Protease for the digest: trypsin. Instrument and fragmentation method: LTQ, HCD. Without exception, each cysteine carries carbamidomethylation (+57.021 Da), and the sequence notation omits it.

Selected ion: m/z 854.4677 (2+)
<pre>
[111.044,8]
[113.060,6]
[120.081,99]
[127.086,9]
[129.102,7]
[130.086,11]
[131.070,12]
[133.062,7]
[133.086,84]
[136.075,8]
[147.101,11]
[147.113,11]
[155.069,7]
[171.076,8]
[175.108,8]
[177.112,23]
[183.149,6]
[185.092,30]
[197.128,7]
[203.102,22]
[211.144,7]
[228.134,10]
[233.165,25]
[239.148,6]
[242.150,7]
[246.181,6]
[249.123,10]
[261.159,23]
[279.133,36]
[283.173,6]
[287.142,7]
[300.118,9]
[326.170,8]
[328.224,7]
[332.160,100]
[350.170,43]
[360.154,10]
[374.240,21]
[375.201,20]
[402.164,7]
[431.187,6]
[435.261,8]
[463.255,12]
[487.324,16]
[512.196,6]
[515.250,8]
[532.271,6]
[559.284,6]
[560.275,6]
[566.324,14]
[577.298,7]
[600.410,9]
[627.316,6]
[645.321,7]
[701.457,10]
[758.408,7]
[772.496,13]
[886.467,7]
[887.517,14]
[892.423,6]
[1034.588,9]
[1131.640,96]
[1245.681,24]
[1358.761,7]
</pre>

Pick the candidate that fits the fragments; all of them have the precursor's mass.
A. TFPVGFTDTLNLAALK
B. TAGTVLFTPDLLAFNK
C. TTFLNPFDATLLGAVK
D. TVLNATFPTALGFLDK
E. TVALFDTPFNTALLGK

C: TTFLNPFDATLLGAVK.

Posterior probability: 0.99
Interpreted peaks: 147.113 -> y(1), 246.181 -> y(2), 374.240 -> y(4), 487.324 -> y(5), 600.410 -> y(6), 701.457 -> y(7), 772.496 -> y(8), 887.517 -> y(9), 1034.588 -> y(10), 1131.640 -> y(11), 566.324 -> y(11)(2+), 1245.681 -> y(12), 1358.761 -> y(13), 203.102 -> b(2), 350.170 -> b(3), 463.255 -> b(4), 577.298 -> b(5), 129.102 -> y(1)-18, 130.086 -> y(1)-17, 435.261 -> y(9)-18(2+), 185.092 -> b(2)-18, 332.160 -> b(3)-18, 559.284 -> b(5)-18, 560.275 -> b(5)-17, 175.108 -> a(2), 228.134 -> int LN, 233.165 -> int FL-28, 242.150 -> int LGA, 249.123 -> int TF, 261.159 -> int FL, 328.224 -> int TLL, 360.154 -> int PFD, 375.201 -> int FLN, 645.321 -> int PFDATL, 120.081 -> immonium F